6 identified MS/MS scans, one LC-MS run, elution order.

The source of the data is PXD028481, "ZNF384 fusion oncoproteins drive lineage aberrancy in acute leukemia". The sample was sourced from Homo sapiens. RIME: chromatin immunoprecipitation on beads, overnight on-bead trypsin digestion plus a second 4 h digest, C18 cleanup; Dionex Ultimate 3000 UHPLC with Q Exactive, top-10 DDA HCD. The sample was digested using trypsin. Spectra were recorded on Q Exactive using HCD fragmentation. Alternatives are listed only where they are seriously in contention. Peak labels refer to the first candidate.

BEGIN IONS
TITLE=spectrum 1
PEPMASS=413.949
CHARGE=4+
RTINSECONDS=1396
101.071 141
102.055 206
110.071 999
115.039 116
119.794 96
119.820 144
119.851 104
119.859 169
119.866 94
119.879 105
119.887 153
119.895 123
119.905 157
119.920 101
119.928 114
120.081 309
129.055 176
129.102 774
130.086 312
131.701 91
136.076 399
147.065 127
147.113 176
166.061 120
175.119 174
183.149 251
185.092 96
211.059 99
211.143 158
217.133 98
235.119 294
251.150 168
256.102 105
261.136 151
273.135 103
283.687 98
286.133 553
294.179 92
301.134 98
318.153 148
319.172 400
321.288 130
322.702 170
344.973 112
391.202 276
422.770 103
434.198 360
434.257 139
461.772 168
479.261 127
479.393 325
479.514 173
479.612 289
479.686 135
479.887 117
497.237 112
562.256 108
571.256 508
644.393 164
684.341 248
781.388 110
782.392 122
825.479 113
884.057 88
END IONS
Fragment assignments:
175.119 y1 +R
319.172 y3 +GS
434.198 y4 +D
571.256 y5 +H
286.133 y5 2+
684.341 y6 +L
781.388 y7 +P
391.202 y7 2+
261.136 y7 3+
497.237 y9-NH3 2+
318.153 b3-H2O
101.071 immonium Q
110.071 immonium H
136.076 immonium Y
Potential peptides:
* TPHYGSQTPLHDGSR	90%

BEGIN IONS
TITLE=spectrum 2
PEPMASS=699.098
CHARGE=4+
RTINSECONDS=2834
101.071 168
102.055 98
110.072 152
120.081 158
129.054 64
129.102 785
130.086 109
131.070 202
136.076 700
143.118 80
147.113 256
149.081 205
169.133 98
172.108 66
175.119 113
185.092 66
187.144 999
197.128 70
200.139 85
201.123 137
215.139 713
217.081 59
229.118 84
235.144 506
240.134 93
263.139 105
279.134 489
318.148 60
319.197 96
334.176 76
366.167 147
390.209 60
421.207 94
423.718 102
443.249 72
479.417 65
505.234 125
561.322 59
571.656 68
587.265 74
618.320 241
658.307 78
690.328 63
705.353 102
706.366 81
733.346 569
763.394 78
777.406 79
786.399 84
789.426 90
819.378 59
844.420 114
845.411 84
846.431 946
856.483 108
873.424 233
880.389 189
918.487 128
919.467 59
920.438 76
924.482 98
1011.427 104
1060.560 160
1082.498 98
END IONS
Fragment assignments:
147.113 y1 +K
319.197 y3 +TA
561.322 y5 +EI
789.426 y7 +LD
918.487 y8 +E
873.424 y15 2+
844.420 y22 3+
263.139 b2 +YV
920.438 b8
129.102 y1-H2O
130.086 y1-NH3
200.139 y2-H2O
201.123 y2-NH3
235.144 a2
101.071 immonium Q
102.055 immonium E
136.076 immonium Y
Potential peptides:
* YVDEKDVAKPSEEEQKELDEITAK	90%

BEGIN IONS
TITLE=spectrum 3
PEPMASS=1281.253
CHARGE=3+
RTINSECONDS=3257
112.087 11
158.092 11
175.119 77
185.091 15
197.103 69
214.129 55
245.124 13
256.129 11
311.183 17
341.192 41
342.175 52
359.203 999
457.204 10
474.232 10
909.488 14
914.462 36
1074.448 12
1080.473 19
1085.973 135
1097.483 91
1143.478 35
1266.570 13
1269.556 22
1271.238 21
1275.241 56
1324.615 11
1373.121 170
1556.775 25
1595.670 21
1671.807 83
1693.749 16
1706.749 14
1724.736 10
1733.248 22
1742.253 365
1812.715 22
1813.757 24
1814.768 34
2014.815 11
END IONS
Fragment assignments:
175.119 y1 +R
359.203 y3 +PS
474.232 y4 +D
1097.483 y10
2014.815 y20
1085.973 y21 2+ +R
1143.478 y22 2+ +D
214.129 b2 +GR
311.183 b3 +P
909.488 b10
1556.775 b17
1671.807 b18 +D
914.462 b19 2+ +R
1373.121 b29 2+
1742.253 b36 2+
158.092 y1-NH3
245.124 y2-NH3
341.192 y3-H2O
342.175 y3-NH3
457.204 y4-NH3
1080.473 y10-NH3
1812.715 y18-H2O
197.103 b2-NH3
1733.248 b36-H2O 2+
1275.241 precursor-H2O 3+
185.091 internal-PS
256.129 internal-PAS
112.087 immonium R-NH3
Potential peptides:
* GRPASLAGAQFGGSGLEDRPSSGSWGSGDQSSSSFDPSR	90%

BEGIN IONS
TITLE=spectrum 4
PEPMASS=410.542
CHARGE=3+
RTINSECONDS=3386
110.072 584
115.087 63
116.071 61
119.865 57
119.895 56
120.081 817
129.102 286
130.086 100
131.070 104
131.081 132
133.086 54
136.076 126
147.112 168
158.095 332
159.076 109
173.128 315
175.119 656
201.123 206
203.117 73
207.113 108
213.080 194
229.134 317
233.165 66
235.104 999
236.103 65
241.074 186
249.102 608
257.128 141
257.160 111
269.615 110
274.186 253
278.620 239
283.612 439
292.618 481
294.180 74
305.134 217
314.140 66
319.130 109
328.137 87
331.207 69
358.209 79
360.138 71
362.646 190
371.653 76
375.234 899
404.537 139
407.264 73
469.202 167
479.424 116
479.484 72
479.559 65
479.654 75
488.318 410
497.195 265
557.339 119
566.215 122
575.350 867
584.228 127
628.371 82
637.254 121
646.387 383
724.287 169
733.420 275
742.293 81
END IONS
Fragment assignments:
175.119 y1 +R
375.234 y3 +LS
488.318 y4 +L
646.387 y6 +TG
584.228 b5
358.209 y3-NH3
628.371 y6-H2O
724.287 b7-H2O
159.076 a2
404.537 precursor-H2O 3+
136.076 immonium Y
Potential peptides:
* EGYYATGLLSR	90%

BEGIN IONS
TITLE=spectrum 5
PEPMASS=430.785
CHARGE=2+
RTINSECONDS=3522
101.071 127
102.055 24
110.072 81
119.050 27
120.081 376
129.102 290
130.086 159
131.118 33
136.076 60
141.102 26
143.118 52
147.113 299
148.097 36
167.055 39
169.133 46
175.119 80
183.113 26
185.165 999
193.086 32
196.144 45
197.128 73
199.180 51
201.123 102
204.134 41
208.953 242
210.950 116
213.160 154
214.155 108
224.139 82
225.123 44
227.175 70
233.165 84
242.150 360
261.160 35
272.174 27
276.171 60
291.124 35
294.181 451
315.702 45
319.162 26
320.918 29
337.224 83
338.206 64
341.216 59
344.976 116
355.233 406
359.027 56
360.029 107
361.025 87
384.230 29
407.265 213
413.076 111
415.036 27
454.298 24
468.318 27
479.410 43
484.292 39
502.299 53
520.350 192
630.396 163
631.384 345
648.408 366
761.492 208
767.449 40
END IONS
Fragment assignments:
147.113 y1 +K
294.181 y2 +F
407.265 y3 +L
520.350 y4 +L
648.408 y5 +Q
761.492 y6 +I
213.160 b2 +VI
341.216 b3 +Q
454.298 b4 +L
129.102 y1-H2O
130.086 y1-NH3
276.171 y2-H2O
631.384 y5-NH3
185.165 a2
199.180 internal-LL-CO
214.155 internal-IQ-CO
227.175 internal-LL
233.165 internal-LF-CO
242.150 internal-IQ
261.160 internal-LF
355.233 internal-IQL
468.318 internal-IQLL
502.299 internal-QLLF
101.071 immonium Q
120.081 immonium F
Potential peptides:
* VIQLLFK	99%

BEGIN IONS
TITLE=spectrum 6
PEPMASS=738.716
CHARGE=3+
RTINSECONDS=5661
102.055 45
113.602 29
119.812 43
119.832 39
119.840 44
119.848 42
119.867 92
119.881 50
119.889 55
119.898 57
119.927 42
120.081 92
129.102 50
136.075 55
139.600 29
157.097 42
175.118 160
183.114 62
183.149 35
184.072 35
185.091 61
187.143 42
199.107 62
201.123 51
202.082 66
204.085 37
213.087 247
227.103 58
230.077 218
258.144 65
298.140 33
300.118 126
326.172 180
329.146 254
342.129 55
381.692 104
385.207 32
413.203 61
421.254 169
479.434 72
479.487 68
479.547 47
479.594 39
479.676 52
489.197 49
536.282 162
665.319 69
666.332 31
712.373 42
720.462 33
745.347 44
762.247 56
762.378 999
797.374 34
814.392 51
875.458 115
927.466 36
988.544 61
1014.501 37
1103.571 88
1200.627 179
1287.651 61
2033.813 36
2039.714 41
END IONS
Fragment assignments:
175.118 y1 +R
421.254 y3 +FV
536.282 y4 +D
665.319 y5 +E
762.378 y6 +P
381.692 y6 2+
875.458 y7 +L
988.544 y8 +L
1103.571 y9 +D
1200.627 y10 +P
1287.651 y11 +S
230.077 b2 +ND
329.146 b3 +V
814.392 b8
927.466 b9 +I
1014.501 b10 +S
745.347 y6-NH3
797.374 b8-NH3
202.082 a2
157.097 internal-SP-CO
183.114 internal-SL-H2O
185.091 internal-SP
199.107 internal-PE-CO
201.123 internal-SL
213.087 internal-PD
227.103 internal-PE
258.144 internal-SLG
300.118 internal-SPD
326.172 internal-PDL
342.129 internal-PED
413.203 internal-ISPD
489.197 internal-PEDF
102.055 immonium E
120.081 immonium F
Potential peptides:
* NDVLDSLGISPDLLPEDFVR	99%